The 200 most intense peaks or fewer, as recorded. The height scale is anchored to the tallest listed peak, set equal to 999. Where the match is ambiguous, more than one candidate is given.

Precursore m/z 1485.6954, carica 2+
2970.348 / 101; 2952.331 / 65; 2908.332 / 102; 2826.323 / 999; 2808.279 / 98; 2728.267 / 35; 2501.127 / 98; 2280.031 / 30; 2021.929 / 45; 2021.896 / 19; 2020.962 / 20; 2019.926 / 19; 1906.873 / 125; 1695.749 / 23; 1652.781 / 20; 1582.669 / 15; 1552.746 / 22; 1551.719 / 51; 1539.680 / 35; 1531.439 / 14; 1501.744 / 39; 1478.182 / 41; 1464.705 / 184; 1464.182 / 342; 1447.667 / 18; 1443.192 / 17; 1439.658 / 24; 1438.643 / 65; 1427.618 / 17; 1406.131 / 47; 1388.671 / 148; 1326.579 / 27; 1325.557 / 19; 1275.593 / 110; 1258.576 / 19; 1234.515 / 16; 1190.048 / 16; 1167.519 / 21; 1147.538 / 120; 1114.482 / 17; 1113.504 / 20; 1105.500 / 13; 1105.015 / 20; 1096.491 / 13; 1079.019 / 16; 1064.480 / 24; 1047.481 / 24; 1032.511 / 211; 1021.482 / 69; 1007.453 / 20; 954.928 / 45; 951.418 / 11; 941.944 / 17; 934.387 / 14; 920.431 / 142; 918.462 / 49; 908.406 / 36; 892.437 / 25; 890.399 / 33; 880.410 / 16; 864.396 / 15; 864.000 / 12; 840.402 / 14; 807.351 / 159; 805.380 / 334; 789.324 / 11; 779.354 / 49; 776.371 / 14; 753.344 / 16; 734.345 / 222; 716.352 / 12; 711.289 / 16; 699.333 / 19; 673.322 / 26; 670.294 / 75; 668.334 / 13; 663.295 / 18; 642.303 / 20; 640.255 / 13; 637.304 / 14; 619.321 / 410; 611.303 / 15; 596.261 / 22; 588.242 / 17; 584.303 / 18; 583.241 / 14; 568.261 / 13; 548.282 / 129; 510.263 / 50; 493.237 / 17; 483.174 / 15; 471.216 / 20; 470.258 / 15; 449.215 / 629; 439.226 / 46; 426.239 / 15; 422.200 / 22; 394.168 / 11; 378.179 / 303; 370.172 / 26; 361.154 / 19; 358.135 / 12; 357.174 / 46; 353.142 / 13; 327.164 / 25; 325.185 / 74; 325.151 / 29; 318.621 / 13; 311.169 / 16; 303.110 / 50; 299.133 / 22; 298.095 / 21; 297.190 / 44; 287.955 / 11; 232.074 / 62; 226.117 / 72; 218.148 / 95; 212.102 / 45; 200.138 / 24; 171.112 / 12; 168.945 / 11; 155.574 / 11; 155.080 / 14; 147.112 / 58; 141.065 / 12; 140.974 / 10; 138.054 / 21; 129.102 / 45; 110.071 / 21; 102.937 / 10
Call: [Carbamyl]-TPGAVNAC[Carbamidomethyl]HLSC[Carbamidomethyl]SALLQDNIADAVAC[Carbamidomethyl]AK [90%]
PTMs: carbamylation on the N-terminus, carbamidomethylation on C8, carbamidomethylation on C12 and carbamidomethylation on C26; Elemental formula: C121H200N38O43S3; Protein match: Lysozyme C (LYZ, P61626); Location: 88-115; Organism: Homo sapiens; Precursor neutral mass: 2969.376 Da
Peak annotations: [(147.112, "y1"), (218.148, "y2"), (378.179, "y3"), (449.215, "y4"), (548.282, "y5"), (619.321, "y6"), (734.345, "y7"), (805.380, "y8"), (918.462, "y9"), (1032.511, "y10"), (1147.538, "y11"), (1275.593, "y12"), (1388.671, "y13"), (1501.744, "y14"), (1906.873, "y18"), (1079.019, "y20(2+)"), (2826.323, "y27"), (299.133, "b3"), (370.172, "b4"), (951.418, "b9"), (1064.480, "b10"), (129.102, "y1-18"), (200.138, "y2-18"), (361.154, "y3-17"), (1258.576, "y12-17"), (2808.279, "y27-18"), (934.387, "b9-17"), (1167.519, "b22-18(2+)"), (155.080, "PG internal"), (171.112, "AV internal"), (226.117, "PGA internal"), (232.074, "AC[Carbamidomethyl] internal"), (298.095, "C[Carbamidomethyl]H internal"), (303.110, "AC[Carbamidomethyl]A internal"), (325.185, "PGAV internal"), (357.174, "LQD internal"), (358.135, "QDN internal"), (439.226, "PGAVN internal"), (470.258, "LLQD internal"), (471.216, "LQDN internal"), (483.174, "NAC[Carbamidomethyl]H internal"), (510.263, "PGAVNA internal"), (110.071, "imm(H)")]

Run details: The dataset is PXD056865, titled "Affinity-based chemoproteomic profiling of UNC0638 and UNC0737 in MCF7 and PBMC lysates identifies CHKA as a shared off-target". The sample analysed here came from Homo sapiens. Conditions of this sample: strain: peripheral blood mononuclear cells; material: whole cell lysate; extract: affinity pull-down on immobilised UNC0965 (biotinylated UNC0638). The protease used was trypsin. Spectra were acquired on Q Exactive. Fragment m/z values are singly charged equivalents where a charge could be assigned, and as recorded otherwise.